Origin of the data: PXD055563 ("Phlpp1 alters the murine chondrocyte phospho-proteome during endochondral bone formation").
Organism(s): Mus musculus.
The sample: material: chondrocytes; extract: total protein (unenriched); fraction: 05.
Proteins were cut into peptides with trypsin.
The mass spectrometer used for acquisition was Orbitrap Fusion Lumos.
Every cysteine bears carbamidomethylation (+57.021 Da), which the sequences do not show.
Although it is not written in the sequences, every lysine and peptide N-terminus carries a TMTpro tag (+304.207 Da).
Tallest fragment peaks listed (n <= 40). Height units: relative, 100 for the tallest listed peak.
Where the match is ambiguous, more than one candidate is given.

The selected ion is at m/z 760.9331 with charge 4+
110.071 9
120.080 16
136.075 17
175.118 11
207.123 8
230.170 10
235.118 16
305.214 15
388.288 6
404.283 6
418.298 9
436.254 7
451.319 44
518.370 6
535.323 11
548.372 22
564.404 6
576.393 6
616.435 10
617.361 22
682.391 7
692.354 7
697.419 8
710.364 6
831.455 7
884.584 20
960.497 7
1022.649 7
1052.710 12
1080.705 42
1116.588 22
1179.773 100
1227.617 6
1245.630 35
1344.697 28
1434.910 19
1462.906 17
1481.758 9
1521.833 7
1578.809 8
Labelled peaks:
y1 175.118
y5 617.361
y7 831.455
y8 960.497
y10 1116.588
y11 1245.630
y12 1344.697
y13 1481.758
y14 1578.809
b2 884.584
b4 1080.705
b5 1179.773
b7 1462.906
y11-H2O 1227.617
a4 1052.710
a7 1434.910
internal PH-CO 207.123
internal PH 235.118
imm. H 110.071
imm. F 120.080
cleaved tag 305.214
What it could be:
1. FKPVVPWPHVEGVEVDLESIR [0.99]
Molecular formula: C130[13C]14H224N30[15N]4O37; Calculated mass: 3039.7043 Da; Precursor mass error: -0.3 ppm; Explained intensity: 68%; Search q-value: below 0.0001; Taxon: Mus musculus